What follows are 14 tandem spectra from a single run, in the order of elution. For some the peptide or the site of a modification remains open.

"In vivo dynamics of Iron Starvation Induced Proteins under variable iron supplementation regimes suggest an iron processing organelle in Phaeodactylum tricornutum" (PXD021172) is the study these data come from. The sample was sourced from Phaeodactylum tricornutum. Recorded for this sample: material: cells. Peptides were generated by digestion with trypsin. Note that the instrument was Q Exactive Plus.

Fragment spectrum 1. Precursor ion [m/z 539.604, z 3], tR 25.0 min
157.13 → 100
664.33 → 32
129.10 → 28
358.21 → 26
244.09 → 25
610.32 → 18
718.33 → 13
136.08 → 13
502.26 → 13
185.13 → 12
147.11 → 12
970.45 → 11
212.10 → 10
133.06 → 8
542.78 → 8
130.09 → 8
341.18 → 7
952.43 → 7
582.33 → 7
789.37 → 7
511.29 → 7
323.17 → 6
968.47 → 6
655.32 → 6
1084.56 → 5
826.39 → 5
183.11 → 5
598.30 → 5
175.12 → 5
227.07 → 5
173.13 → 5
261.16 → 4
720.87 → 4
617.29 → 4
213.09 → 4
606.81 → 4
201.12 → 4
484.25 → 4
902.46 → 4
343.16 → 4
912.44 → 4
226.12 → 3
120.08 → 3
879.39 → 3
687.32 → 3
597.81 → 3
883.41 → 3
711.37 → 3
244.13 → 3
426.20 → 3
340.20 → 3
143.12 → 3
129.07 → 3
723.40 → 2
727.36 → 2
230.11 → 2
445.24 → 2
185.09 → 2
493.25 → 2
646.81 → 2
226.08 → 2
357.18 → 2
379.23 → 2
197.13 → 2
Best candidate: AID[Carbamidomethyl]QVMLATDGSPNK
Conf.: 50%
Alternative assignments: [Carbamidomethyl]-AIDQVMLATDGSPNK 20%
Positional isomers that this scan does not fully resolve.
Observed mass: 1615.790 Da
Fragment annotation for the first candidate: 147.11 is y1, 261.16 is y2, 358.21 is y3, 445.24 is y4, 502.26 is y5, 617.29 is y6, 718.33 is y7, 789.37 is y8, 902.46 is y9, 185.13 is b2, 357.18 is b3, 129.10 is y1-H2O, 130.09 is y1-NH3, 244.13 is y2-NH3, 340.20 is y3-H2O, 341.18 is y3-NH3, 484.25 is y5-H2O, 157.13 is a2, 185.09 is SP internal, 212.10 is PN internal

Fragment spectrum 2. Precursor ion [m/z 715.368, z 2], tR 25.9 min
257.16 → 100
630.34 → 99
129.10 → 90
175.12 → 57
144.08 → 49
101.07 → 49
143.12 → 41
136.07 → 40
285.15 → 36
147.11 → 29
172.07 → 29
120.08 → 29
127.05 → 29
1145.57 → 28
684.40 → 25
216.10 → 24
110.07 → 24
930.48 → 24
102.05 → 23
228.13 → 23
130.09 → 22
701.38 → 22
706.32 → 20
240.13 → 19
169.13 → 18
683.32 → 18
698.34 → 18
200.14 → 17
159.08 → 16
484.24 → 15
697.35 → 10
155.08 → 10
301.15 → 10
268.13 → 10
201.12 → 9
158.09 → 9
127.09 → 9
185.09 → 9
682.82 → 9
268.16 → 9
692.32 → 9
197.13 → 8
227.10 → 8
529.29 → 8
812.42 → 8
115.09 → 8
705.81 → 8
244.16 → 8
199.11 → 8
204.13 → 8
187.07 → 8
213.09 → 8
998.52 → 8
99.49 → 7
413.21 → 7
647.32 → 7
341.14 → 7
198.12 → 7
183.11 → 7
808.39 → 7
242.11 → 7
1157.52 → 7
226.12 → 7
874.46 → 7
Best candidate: [Carbamidomethyl]-NLSQTQAPGSLEK
Conf.: 85%
Bonds covered: 6 of 12; Observed mass: 1428.721 Da
Fragment annotation: 147.11 is y1, 630.34 is y6, 701.38 is y7, 930.48 is y9, 1145.57 is y11, 172.07 is b1, 285.15 is b2, 129.10 is y1-H2O, 130.09 is y1-NH3, 812.42 is y8-NH3, 268.13 is b2-NH3, 144.08 is a1, 257.16 is a2, 226.12 is APG internal, 242.11 is PGS internal, 101.07 is imm. Q, 102.05 is imm. E

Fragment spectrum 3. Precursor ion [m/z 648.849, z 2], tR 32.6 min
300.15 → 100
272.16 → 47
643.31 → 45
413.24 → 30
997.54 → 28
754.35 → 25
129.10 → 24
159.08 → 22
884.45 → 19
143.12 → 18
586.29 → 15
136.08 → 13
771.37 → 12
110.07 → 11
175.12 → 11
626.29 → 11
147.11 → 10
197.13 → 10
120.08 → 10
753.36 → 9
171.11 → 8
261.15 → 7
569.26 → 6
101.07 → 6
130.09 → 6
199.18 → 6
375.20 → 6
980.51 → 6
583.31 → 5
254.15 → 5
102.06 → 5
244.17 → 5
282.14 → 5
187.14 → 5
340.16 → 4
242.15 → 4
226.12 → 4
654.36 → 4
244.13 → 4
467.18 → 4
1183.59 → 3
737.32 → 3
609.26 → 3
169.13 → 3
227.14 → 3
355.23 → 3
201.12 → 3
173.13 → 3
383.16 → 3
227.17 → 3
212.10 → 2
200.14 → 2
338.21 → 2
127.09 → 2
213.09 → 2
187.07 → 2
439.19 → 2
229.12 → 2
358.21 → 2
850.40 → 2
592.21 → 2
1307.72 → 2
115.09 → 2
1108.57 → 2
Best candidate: [Carbamidomethyl]-IELLQGPNNNK
Conf.: 70%
Observed mass: 1295.683 Da
Fragment annotation: 147.11 is y1, 261.15 is y2, 375.20 is y3, 586.29 is y5, 643.31 is y6, 771.37 is y7, 884.45 is y8, 997.54 is y9, 171.11 is b1, 300.15 is b2, 413.24 is b3, 129.10 is y1-H2O, 130.09 is y1-NH3, 244.13 is y2-NH3, 569.26 is y5-NH3, 626.29 is y6-NH3, 754.35 is y7-NH3, 980.51 is y9-NH3, 1108.57 is y10-H2O, 282.14 is b2-H2O, 143.12 is a1, 272.16 is a2, 199.18 is LL-CO internal, 212.10 is PN internal, 227.17 is LL internal, 242.15 is LQ internal, 355.23 is LLQ internal, 383.16 is GPNN internal, 101.07 is imm. Q, 102.06 is imm. E

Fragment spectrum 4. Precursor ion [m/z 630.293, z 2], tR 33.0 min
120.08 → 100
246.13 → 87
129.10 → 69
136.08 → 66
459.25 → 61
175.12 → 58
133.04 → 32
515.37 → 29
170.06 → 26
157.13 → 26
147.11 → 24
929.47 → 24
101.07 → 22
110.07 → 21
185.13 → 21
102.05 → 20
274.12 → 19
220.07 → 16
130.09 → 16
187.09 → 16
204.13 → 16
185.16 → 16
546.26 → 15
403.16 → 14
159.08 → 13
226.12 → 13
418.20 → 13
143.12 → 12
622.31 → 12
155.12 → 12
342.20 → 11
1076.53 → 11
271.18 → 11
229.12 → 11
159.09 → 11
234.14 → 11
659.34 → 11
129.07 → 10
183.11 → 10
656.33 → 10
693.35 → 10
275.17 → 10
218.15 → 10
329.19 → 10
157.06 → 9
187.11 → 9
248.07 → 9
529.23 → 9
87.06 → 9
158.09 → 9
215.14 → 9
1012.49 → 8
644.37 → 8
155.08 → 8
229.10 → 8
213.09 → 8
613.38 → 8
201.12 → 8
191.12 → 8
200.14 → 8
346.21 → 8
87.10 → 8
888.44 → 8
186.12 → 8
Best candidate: C[Carbamidomethyl]LEYAYPGASK at M+1
Conf.: 99%
Bonds covered: 7 of 10; Observed mass: 1258.571 Da (M+1 peak)
Fragment annotation: 147.11 is y1, 234.14 is y2, 459.25 is y5, 622.31 is y6, 693.35 is y7, 274.12 is b2, 403.16 is b3, 129.10 is y1-H2O, 130.09 is y1-NH3, 133.04 is a1, 246.13 is a2, 226.12 is PGA internal, 102.05 is imm. E, 136.08 is imm. Y

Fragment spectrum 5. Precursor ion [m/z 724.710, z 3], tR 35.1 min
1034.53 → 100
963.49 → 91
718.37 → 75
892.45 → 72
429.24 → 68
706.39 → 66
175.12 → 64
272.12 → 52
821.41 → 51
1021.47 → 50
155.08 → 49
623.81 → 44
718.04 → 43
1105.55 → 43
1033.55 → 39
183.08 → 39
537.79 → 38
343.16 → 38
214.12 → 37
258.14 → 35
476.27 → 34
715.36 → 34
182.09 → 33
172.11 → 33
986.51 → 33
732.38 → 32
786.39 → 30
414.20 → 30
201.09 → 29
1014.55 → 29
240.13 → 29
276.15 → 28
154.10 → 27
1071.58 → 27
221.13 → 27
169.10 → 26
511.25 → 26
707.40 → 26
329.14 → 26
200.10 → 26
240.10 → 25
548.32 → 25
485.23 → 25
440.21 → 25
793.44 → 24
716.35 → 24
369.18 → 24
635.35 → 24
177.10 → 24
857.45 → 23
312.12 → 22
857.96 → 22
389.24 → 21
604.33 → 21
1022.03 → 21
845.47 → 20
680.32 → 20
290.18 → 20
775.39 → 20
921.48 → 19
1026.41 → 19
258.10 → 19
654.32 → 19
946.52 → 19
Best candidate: QAEQEGRPAAVSTLQQSLEK at M+2
Conf.: 99%
Bonds covered: 11 of 19; Observed mass: 2171.108 Da (M+2 peak)
Fragment annotation: 276.15 is y2, 389.24 is y3, 476.27 is y4, 604.33 is y5, 732.38 is y6, 845.47 is y7, 946.52 is y8, 1033.55 is y9, 857.45 is y16++, 921.48 is y17++, 200.10 is b2, 329.14 is b3, 258.14 is y2-H2O, 715.36 is y6-NH3, 182.09 is b2-H2O, 183.08 is b2-NH3, 312.12 is b3-NH3, 1021.47 is b10-NH3, 511.25 is b10-NH3++, 654.32 is b13-H2O++, 775.39 is b15-NH3++, 172.11 is a2, 718.04 is prec-H2O+++, 718.37 is prec-NH3+++, 240.13 is PAA internal

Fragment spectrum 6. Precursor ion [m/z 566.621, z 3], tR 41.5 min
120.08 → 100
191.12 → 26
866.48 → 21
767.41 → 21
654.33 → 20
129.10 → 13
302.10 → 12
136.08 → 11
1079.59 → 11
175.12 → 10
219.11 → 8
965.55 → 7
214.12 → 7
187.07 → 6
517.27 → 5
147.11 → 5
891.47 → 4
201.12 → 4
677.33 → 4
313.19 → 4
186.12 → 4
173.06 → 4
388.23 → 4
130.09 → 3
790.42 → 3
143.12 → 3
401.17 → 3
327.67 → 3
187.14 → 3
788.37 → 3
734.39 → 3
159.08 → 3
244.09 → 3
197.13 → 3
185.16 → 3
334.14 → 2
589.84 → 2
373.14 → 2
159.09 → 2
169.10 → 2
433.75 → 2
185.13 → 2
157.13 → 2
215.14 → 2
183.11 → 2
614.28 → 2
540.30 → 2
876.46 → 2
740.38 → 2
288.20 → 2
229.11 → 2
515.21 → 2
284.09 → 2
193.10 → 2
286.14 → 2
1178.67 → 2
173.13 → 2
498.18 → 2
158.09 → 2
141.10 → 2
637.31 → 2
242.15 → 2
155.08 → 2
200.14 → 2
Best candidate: FADGEVNVVIHENVR
Conf.: 90%
Bonds covered: 11 of 14; Observed mass: 1696.841 Da
Fragment annotation: 175.12 is y1, 388.23 is y3, 517.27 is y4, 654.33 is y5, 327.67 is y5++, 767.41 is y6, 866.48 is y7, 433.75 is y7++, 965.55 is y8, 1079.59 is y9, 540.30 is y9++, 589.84 is y10++, 740.38 is y13++, 219.11 is b2, 334.14 is b3, 158.09 is y1-NH3, 637.31 is y5-NH3, 191.12 is a2, 159.08 is AD-CO internal, 173.06 is DG internal, 186.12 is VN-CO internal, 187.07 is AD internal, 214.12 is VN internal, 244.09 is EN internal, 284.09 is DGE-H2O internal, 286.14 is GEV internal, 302.10 is DGE internal, 313.19 is VNV internal, 373.14 is ADGE internal, 401.17 is DGEV internal, 120.08 is imm. F

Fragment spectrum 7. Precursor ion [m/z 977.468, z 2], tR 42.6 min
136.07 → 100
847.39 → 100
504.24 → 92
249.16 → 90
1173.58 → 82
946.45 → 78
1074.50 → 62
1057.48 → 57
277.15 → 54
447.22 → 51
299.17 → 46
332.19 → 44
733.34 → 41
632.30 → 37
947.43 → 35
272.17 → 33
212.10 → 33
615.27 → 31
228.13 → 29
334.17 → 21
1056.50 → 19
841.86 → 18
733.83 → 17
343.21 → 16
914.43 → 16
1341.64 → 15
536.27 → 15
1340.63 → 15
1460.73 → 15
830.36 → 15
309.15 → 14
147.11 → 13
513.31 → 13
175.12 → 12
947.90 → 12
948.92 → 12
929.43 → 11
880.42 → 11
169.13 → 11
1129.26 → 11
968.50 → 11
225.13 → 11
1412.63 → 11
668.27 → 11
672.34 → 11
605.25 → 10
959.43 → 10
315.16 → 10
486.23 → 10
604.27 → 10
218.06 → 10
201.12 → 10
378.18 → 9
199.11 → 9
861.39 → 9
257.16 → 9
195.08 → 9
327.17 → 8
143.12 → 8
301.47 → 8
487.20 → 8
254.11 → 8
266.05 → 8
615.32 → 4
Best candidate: YLGC[Carbamidomethyl]SSLVQVNTQGN[Deamidated]GQK
Conf.: 99%
Bonds covered: 14 of 17; Observed mass: 1952.921 Da
Fragment annotation: 147.11 is y1, 332.19 is y3, 447.22 is y4, 504.24 is y5, 632.30 is y6, 733.34 is y7, 847.39 is y8, 946.45 is y9, 1173.58 is y11, 1460.73 is y14, 277.15 is b2, 334.17 is b3, 668.27 is b6, 880.42 is b8, 257.16 is y2-H2O, 315.16 is y3-NH3, 615.27 is y6-NH3, 830.36 is y8-NH3, 929.43 is y9-NH3, 1056.50 is y10-H2O, 1057.48 is y10-NH3, 249.16 is a2, 201.12 is SL internal, 228.13 is VQ internal, 136.07 is imm. Y

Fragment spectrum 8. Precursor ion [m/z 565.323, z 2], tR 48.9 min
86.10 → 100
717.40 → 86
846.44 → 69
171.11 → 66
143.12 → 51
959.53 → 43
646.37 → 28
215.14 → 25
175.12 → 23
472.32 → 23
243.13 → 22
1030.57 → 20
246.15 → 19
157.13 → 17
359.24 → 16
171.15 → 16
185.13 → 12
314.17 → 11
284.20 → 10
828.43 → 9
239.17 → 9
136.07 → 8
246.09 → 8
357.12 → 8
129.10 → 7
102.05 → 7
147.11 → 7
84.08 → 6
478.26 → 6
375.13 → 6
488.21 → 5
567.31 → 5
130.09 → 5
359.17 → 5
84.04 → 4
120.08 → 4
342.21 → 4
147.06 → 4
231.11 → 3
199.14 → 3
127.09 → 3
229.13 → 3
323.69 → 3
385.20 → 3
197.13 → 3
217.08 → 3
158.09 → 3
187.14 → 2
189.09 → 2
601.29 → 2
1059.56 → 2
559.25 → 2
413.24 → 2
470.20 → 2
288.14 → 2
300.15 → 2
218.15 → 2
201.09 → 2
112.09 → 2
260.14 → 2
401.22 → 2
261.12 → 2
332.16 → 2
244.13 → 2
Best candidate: VALEAM[Carbamidomethyl]VLAR
Conf.: 75%
Observed mass: 1128.631 Da
Fragment annotation: 175.12 is y1, 246.15 is y2, 359.24 is y3, 646.37 is y5, 323.69 is y5++, 717.40 is y6, 846.44 is y7, 959.53 is y8, 1030.57 is y9, 171.11 is b2, 284.20 is b3, 413.24 is b4, 158.09 is y1-NH3, 229.13 is y2-NH3, 342.21 is y3-NH3, 828.43 is y7-H2O, 143.12 is a2, 157.13 is AL-CO internal, 185.13 is AL internal, 201.09 is EA internal, 215.14 is LE-CO internal, 243.13 is LE internal, 260.14 is M[Carbamidomethyl]V-CO internal, 288.14 is M[Carbamidomethyl]V internal, 314.17 is ALE internal, 359.17 is AM[Carbamidomethyl]V internal, 401.22 is M[Carbamidomethyl]VL internal, 488.21 is EAM[Carbamidomethyl]V internal, 84.04 is imm. E-H2O, 86.10 is imm. L/I, 102.05 is imm. E, 112.09 is imm. R-NH3

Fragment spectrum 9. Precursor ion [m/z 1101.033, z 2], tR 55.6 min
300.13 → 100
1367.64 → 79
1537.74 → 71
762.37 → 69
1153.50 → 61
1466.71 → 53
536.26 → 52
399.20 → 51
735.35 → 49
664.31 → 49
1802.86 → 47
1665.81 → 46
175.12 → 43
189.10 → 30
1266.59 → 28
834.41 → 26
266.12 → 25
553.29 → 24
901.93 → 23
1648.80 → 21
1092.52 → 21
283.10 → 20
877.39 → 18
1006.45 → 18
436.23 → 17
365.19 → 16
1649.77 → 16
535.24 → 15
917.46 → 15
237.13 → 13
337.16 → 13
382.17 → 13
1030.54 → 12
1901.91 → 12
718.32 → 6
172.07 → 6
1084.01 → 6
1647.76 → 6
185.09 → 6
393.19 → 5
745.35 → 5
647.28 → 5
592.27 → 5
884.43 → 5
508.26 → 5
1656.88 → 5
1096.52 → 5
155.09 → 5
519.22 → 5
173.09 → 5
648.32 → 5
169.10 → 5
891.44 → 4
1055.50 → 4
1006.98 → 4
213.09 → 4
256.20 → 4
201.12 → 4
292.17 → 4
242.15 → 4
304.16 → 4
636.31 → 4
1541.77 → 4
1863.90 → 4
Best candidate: [Carbamidomethyl]-NQVHQAVTIFEDNLGSSER
Conf.: 90%
Bonds covered: 16 of 18; Observed mass: 2200.051 Da
Fragment annotation: 175.12 is y1, 304.16 is y2, 535.24 is y5, 648.32 is y6, 762.37 is y7, 877.39 is y8, 1006.45 is y9, 1153.50 is y10, 1266.59 is y11, 1367.64 is y12, 1466.71 is y13, 1537.74 is y14, 1665.81 is y15, 1802.86 is y16, 901.93 is y16++, 1901.91 is y17, 172.07 is b1, 300.13 is b2, 399.20 is b3, 536.26 is b4, 664.31 is b5, 735.35 is b6, 834.41 is b7, 745.35 is y7-NH3, 1006.98 is y18-NH3++, 283.10 is b2-NH3, 382.17 is b3-NH3, 519.22 is b4-NH3, 647.28 is b5-NH3, 718.32 is b6-NH3, 917.46 is b8-H2O, 1030.54 is b9-H2O, 1648.80 is b14-H2O, 1649.77 is b14-NH3, 508.26 is a4, 636.31 is a5, 1092.52 is prec-NH3++, 201.12 is VT internal, 237.13 is VH internal, 266.12 is HQ internal, 337.16 is HQA internal, 365.19 is QVH internal, 436.23 is VHQA internal

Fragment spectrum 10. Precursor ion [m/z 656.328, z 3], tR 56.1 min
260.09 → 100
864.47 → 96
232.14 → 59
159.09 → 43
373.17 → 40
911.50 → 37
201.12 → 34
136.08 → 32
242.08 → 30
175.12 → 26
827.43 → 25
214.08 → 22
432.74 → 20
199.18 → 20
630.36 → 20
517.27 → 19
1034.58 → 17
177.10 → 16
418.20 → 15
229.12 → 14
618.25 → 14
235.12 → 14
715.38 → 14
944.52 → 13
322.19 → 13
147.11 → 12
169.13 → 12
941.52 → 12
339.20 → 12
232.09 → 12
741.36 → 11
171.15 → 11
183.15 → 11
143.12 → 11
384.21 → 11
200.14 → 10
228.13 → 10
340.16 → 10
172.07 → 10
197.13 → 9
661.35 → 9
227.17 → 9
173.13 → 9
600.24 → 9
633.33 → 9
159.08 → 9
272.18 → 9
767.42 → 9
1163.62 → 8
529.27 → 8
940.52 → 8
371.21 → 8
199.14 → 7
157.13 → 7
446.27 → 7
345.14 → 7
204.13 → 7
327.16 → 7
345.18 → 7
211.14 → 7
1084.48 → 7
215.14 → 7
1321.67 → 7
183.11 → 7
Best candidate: [Carbamidomethyl]-SDLLC[Carbamidomethyl]GTEGLPHLVADGR
Conf.: 70%
Alternative assignments: SD[Carbamidomethyl]LLC[Carbamidomethyl]GTEGLPHLVADGR 5%
Positional isomers that this scan does not fully resolve.
Observed mass: 1965.962 Da
Fragment annotation for the first candidate: 175.12 is y1, 232.14 is y2, 418.20 is y4, 517.27 is y5, 630.36 is y6, 767.42 is y7, 384.21 is y7++, 864.47 is y8, 432.74 is y8++, 1034.58 is y10, 1163.62 is y11, 1321.67 is y13, 661.35 is y13++, 741.36 is y14++, 260.09 is b2, 373.17 is b3, 242.08 is b2-H2O, 232.09 is a2, 345.18 is a3, 159.08 is GT internal, 183.15 is LP-CO internal, 199.18 is LL-CO internal, 201.12 is DL-CO internal, 211.14 is LP internal, 227.17 is LL internal, 229.12 is DL internal, 235.12 is PH internal, 633.33 is PHLVAD internal

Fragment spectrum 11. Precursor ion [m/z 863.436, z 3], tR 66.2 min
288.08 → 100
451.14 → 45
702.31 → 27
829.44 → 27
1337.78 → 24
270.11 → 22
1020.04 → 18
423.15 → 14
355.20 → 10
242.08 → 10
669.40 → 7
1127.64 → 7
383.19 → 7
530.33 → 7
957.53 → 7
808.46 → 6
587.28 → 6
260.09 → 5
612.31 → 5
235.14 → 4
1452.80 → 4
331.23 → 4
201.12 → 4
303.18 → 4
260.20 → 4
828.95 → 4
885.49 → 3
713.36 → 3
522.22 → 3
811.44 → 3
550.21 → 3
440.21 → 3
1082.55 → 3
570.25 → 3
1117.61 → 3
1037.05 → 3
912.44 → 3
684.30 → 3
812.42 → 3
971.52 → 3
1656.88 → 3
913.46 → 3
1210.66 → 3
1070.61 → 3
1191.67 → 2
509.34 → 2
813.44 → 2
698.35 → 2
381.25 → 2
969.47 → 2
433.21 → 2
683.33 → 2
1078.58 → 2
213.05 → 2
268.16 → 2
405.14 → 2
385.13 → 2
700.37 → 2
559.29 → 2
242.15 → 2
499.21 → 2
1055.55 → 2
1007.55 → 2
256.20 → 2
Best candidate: ATGTYQQSLGGALGN[Deamidated]LAATVTPPDQR
Conf.: 25%
Alternative assignments: ATGTYQQ[Deamidated]SLGGALGNLAATVTPPDQR 20%; ATGTYQ[Deamidated]QSLGGALGNLAATVTPPDQR 15%
Observed mass: 2587.286 Da
Fragment annotation for the first candidate: 303.18 is y2, 612.31 is y5, 713.36 is y6, 812.42 is y7, 913.46 is y8, 1055.55 is y10

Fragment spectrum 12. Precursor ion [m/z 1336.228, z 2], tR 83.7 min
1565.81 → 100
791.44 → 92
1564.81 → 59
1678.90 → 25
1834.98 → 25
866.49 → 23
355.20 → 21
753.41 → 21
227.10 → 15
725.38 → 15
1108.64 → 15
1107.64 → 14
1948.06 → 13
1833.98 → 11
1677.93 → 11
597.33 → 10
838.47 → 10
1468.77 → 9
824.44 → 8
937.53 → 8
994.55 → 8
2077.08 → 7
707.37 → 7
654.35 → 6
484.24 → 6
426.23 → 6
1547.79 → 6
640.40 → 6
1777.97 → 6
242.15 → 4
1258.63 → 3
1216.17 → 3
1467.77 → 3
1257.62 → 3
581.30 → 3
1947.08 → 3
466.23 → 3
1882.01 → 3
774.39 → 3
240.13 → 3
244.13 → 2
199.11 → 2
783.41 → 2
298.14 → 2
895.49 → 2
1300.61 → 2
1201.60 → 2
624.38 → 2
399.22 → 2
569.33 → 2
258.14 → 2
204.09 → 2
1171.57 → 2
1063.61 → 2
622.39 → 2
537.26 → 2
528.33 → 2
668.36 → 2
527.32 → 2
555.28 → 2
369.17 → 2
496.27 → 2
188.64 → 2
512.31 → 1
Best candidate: AVAPEKEIGVLPPIGFFDPLGFTTR
Conf.: 90%
Bonds covered: 10 of 24; Observed mass: 2670.441 Da
Fragment annotation: 581.30 is y5, 791.44 is y7, 1257.62 is y11, 1467.77 is y13, 1564.81 is y14, 1833.98 is y17, 1947.08 is y18, 242.15 is b3, 725.38 is b7, 838.47 is b8, 895.49 is b9, 994.55 is b10, 1107.64 is b11, 1547.79 is y14-NH3, 774.39 is y14-NH3++, 707.37 is b7-H2O, 298.14 is APE internal, 355.20 is PEK internal, 399.22 is EIGV internal, 426.23 is APEK internal, 484.24 is PEKE internal, 597.33 is PEKEI internal, 654.35 is PEKEIG internal, 1108.64 is b11 iso1, 1258.63 is y11 iso1, 1565.81 is y14 iso1

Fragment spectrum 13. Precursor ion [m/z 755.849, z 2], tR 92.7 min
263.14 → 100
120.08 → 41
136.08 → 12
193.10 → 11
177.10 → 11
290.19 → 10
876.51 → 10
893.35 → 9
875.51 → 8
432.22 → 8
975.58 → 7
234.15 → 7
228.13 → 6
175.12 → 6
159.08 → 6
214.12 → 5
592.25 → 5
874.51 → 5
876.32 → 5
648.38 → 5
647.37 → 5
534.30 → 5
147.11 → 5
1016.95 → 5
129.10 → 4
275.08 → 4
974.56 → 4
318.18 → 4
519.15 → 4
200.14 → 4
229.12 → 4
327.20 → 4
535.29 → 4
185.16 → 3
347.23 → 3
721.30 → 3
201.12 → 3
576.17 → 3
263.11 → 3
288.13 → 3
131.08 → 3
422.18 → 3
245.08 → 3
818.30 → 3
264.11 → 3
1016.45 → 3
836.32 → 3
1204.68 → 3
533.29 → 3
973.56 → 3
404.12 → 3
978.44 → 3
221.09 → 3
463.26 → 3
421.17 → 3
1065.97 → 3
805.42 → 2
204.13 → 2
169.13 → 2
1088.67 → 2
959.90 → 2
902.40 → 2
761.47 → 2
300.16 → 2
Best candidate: [Carbamidomethyl]-FINC[Carbamidomethyl]EDGLEIPF
Conf.: 75%
Observed mass: 1509.683 Da
Fragment annotation: 263.14 is y2, 318.18 is b2, 432.22 is b3, 592.25 is b4, 721.30 is b5, 836.32 is b6, 893.35 is b7, 876.32 is b7-NH3, 177.10 is a1, 290.19 is a2, 200.14 is IN-CO internal, 228.13 is IN internal, 245.08 is ED internal, 275.08 is NC[Carbamidomethyl] internal, 300.16 is GLE internal, 404.12 is NC[Carbamidomethyl]E internal, 519.15 is NC[Carbamidomethyl]ED internal, 120.08 is imm. F

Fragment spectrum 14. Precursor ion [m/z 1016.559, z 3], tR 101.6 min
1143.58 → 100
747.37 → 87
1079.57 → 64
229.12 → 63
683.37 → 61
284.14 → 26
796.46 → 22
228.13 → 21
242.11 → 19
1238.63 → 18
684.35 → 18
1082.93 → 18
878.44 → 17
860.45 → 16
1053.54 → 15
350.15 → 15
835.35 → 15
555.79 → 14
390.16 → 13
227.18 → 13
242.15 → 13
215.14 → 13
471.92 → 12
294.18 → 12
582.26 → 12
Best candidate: VEIPDGSEILGQVLLVQIPWLPSM[Oxidation]APTK at M+1
Conf.: 55%
Observed mass: 3046.655 Da (M+1 peak)
Fragment annotation: 747.37 is y7, 860.45 is y8, 1143.58 is y10, 229.12 is b2, 1053.54 is b10, 1238.63 is b12, 683.37 is y7-CH4SO, 684.35 is y12-NH3++, 227.18 is IL internal, 228.13 is QV internal, 242.15 is QI internal, 284.14 is PW internal